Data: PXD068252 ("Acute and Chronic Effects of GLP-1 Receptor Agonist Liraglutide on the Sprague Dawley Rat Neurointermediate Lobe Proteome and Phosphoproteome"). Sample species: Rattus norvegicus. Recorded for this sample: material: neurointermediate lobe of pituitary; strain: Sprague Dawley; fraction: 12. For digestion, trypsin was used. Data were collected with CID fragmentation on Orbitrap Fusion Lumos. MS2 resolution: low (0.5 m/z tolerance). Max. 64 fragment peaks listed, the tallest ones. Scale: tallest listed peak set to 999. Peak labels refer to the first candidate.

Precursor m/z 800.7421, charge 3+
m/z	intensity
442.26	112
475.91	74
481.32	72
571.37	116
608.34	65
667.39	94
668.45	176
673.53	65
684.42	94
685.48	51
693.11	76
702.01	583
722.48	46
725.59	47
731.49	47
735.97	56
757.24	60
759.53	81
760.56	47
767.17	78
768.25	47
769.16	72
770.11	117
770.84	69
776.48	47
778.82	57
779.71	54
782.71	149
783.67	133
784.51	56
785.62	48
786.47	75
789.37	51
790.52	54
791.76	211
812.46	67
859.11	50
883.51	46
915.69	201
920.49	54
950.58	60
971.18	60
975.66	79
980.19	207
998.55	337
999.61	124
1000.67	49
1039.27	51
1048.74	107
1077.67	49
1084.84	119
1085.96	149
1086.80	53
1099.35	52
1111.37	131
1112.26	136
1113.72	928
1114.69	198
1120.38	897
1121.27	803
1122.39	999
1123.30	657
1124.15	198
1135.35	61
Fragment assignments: 442.26 -> b1; 571.37 -> b2; 684.42 -> b3; 685.48 -> b3 isotope; 702.01 -> y8++; 722.48 -> y3; 759.53 -> y9++; 790.52 -> b10++; 812.46 -> b4; 859.11 -> y11++; 883.51 -> b5; 915.69 -> y12++; 950.58 -> y5; 980.19 -> y13++; 998.55 -> b6; 999.61 -> b6 isotope; 1113.72 -> b13++
Rank 1: [TMTpro]-HELQAN[Deamidated]C[Carbamidomethyl]YEEVK[TMTpro]DR
Estimated probability: 98%
Modified residues: a TMTpro tag on the N-terminus, deamidation on N6, carbamidomethylation on C7 and a TMTpro tag on K12
Error: +0.3 ppm
Organism: Rattus norvegicus
Observed mass: 2399.204 Da
Residues whose order the peaks leave open: C7-E9, K12-D13